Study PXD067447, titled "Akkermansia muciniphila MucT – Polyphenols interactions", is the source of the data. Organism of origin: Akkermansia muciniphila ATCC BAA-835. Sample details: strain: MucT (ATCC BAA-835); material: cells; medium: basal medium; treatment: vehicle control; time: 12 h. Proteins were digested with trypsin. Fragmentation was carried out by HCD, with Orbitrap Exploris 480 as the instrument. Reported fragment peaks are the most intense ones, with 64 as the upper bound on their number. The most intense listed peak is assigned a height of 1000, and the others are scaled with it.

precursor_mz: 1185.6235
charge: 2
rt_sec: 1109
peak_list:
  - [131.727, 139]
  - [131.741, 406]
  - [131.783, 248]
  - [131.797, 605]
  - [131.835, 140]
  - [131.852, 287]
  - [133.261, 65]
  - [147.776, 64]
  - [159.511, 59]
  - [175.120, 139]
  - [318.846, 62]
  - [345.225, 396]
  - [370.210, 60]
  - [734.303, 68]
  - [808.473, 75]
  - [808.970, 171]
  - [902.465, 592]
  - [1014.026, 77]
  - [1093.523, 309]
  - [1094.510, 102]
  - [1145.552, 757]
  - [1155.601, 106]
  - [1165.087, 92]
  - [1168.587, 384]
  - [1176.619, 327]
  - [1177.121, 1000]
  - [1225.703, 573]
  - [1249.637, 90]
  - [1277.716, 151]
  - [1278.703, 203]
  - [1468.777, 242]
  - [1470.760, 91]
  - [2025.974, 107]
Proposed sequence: IVREIVASKNDGADQNISDVAR
Match probability: 60%
Alternative assignments: something else 40%
Observed mass: 2369.232 Da
Peak assignments: 175.120 [y1] | 345.225 [y3] | 902.465 [y8] | 1145.552 [y11] | 1225.703 [b11] | 1468.777 [b14] | 1176.619 [parent-18^2+] | 1177.121 [parent-17^2+]